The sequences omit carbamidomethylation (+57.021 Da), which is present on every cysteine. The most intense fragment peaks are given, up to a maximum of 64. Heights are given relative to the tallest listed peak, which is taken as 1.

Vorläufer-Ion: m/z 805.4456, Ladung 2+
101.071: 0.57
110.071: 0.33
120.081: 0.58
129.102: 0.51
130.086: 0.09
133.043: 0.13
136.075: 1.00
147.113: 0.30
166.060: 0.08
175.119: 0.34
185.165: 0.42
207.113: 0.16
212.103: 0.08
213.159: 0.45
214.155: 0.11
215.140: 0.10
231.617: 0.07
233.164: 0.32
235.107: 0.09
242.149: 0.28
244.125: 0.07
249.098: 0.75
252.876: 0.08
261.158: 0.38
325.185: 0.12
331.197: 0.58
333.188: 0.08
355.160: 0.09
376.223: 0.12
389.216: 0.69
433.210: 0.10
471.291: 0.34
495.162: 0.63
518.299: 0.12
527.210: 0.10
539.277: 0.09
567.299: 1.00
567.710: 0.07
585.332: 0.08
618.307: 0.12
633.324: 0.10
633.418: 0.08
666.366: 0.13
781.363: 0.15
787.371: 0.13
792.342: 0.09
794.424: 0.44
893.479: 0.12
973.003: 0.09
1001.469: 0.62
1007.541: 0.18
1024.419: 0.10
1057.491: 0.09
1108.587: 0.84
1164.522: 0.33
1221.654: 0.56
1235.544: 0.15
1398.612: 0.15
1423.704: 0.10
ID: FLQITNVQVPHTGR 99%
Molecular formula: C72H116N22O20 | Theoretical neutral mass: 1608.8736 Da | Precursor mass error: +1.9 ppm | Cleavages seen: 10 of 13 | Taxon: Homo sapiens | Residues the ladder does not order: F1-L2, P10-H11, T12-G13
Ions assigned:
101.071: 0.57 <imm(Q)>
110.071: 0.33 <imm(H)>
120.081: 0.58 <imm(F)>
129.102: 0.51 <n/a>
130.086: 0.09 <n/a>
133.043: 0.13 <n/a>
136.075: 1.00 <n/a>
147.113: 0.30 <n/a>
166.060: 0.08 <n/a>
175.119: 0.34 <y1>
185.165: 0.42 <n/a>
207.113: 0.16 <n/a>
212.103: 0.08 <n/a>
213.159: 0.45 <n/a>
214.155: 0.11 <n/a>
215.140: 0.10 <n/a>
231.617: 0.07 <n/a>
233.164: 0.32 <a2>
235.107: 0.09 <n/a>
242.149: 0.28 <n/a>
244.125: 0.07 <n/a>
249.098: 0.75 <n/a>
252.876: 0.08 <n/a>
261.158: 0.38 <b2>
325.185: 0.12 <internal QVP>
331.197: 0.58 <n/a>
333.188: 0.08 <y3>
355.160: 0.09 <n/a>
376.223: 0.12 <n/a>
389.216: 0.69 <b3>
433.210: 0.10 <n/a>
471.291: 0.34 <n/a>
495.162: 0.63 <n/a>
518.299: 0.12 <n/a>
527.210: 0.10 <n/a>
539.277: 0.09 <n/a>
567.299: 1.00 <y5>
567.710: 0.07 <n/a>
585.332: 0.08 <b5-H2O>
618.307: 0.12 <n/a>
633.324: 0.10 <n/a>
633.418: 0.08 <n/a>
666.366: 0.13 <y6>
781.363: 0.15 <n/a>
787.371: 0.13 <n/a>
792.342: 0.09 <n/a>
794.424: 0.44 <y7>
893.479: 0.12 <y8>
973.003: 0.09 <n/a>
1001.469: 0.62 <n/a>
1007.541: 0.18 <y9>
1024.419: 0.10 <n/a>
1057.491: 0.09 <n/a>
1108.587: 0.84 <y10>
1164.522: 0.33 <n/a>
1221.654: 0.56 <y11>
1235.544: 0.15 <n/a>
1398.612: 0.15 <n/a>
1423.704: 0.10 <n/a>

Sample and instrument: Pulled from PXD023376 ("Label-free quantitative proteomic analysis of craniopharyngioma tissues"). This sample is of Homo sapiens origin. Frozen tumor tissue digested with trypsin; label-free nanoLC-MS/MS on Ultimate 3000 RSLC with EASY-Spray C18 50 cm column coupled to Q Exactive Plus, data-dependent top-15 HCD acquisition. Conditions of this sample: material: tumor tissue; clinical group: adamantinomatous craniopharyngioma. For digestion, trypsin was used. Instrument and fragmentation method: Q Exactive Plus, HCD.